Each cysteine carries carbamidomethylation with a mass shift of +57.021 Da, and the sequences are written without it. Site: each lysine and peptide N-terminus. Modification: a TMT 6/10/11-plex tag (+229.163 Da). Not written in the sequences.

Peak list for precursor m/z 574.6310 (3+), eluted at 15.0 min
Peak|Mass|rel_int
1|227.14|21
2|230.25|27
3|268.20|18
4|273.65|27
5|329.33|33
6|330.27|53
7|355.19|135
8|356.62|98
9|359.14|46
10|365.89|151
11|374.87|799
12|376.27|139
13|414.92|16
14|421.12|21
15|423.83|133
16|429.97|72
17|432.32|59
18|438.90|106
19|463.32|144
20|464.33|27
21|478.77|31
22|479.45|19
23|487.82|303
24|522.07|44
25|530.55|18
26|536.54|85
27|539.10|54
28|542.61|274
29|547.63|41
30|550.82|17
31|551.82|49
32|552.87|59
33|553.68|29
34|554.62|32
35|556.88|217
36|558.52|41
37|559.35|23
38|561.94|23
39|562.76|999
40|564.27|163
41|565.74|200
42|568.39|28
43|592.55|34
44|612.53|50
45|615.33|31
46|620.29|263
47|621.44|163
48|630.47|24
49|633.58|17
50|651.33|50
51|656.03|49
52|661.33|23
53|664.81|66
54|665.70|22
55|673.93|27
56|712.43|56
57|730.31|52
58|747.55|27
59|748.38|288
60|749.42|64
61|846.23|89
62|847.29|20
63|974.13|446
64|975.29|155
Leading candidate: NM[+15.9949]EPEQPSTSK
Confidence: secure, 99%
Modifications: oxidation on M2; Bonds covered: 7 of 10; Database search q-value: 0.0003; From protein: Cell death regulator Aven (AVEN, Q9NQS1); Position in protein: 336-346; Protein's organism: Homo sapiens; Neutral mass: 1720.871 Da; Order not fixed by the main ion series: N1-E3, P4-E5
Fragment ions: 374.87 (y5^2) | 974.13 (b6) | 487.82 (b6^2) | 748.38 (y5) | 620.29 (b3) | 564.27 (y3) | 975.29 (b6 M+1) | 365.89 (y5-H2O^2) | 463.32 (y2) | 376.27 (y1) | 423.83 (b5^2) | 438.90 (y6^2) | 846.23 (b5) | 536.54 (b7^2) | 749.42 (y5 M+1) | 651.33 (y4) | 551.82 (y8^2) | 464.33 (y2 M+1) | 673.93 (b10^2) | 847.29 (b5 M+1)

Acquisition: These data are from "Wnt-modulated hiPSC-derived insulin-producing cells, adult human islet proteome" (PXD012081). Species of origin: Homo sapiens. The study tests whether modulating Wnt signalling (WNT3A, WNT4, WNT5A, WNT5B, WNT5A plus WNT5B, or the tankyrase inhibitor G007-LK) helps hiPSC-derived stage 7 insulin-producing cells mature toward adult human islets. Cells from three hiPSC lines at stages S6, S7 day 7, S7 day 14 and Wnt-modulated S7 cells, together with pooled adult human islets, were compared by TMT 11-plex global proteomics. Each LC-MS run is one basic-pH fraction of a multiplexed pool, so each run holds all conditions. Sample conditions: run type: fraction series; material: hiPSC-derived pancreatic endocrine cells and adult pancreatic islets (mixed in TMT pool); extract: basic pH reversed-phase peptide fraction. Digestion of the proteins employed trypsin. Note that the data were acquired on Orbitrap Fusion with CID fragmentation. The fragment scans are low resolution (about ±0.5 m/z).